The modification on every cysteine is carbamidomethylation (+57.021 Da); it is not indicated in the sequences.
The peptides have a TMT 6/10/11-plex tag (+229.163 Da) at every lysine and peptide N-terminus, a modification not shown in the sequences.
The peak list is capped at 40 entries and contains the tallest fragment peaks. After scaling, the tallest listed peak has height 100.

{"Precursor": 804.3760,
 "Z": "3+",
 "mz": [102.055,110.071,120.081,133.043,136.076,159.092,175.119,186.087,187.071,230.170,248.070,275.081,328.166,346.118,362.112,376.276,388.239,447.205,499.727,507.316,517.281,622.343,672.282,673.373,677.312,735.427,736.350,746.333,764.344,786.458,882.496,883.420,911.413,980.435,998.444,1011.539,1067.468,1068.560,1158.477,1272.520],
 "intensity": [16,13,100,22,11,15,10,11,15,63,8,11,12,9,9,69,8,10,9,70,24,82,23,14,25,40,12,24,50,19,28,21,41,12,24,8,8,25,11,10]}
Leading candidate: GTECSFSCNAGEFLDMK [0.99]
Modified residues: only the fixed ones | Intensity explained: 86% | Cleavages seen: 15 of 16 | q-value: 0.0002
Explained peaks: 102.055 E immonium | 120.081 F immonium | 133.043 C(cam) immonium | 186.087 NA internal | 187.071 GE internal | 230.170 whole tag | 248.070 CS internal | 275.081 CN internal | 346.118 CNA internal | 362.112 SCN internal | 376.276 y_1 | 388.239 b_2 | 507.316 y_2 | 517.281 b_3 | 622.343 y_3 | 677.312 b_4 | 735.427 y_4 | 736.350 a_5 | 746.333 b_5-18 | 764.344 b_5 | 882.496 y_5 | 883.420 a_6 | 911.413 b_6 | 980.435 b_7-18 | 998.444 b_7 | 1011.539 y_6 | 1068.560 y_7 | 1158.477 b_8 | 1272.520 b_9

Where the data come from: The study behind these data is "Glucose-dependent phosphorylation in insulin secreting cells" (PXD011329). Source organism: Rattus norvegicus. Experimental condition: strain: INS-1E; material: cell lysate; medium: Krebs-Ringer bicarbonate HEPES buffer; extract: TiO2 phosphopeptide-enriched; multiplexed conditions: high glucose 16.7 mM and low glucose 2.5 mM at 5, 30 and 60 min. Digestion: trypsin. These spectra were measured on LTQ Orbitrap Elite.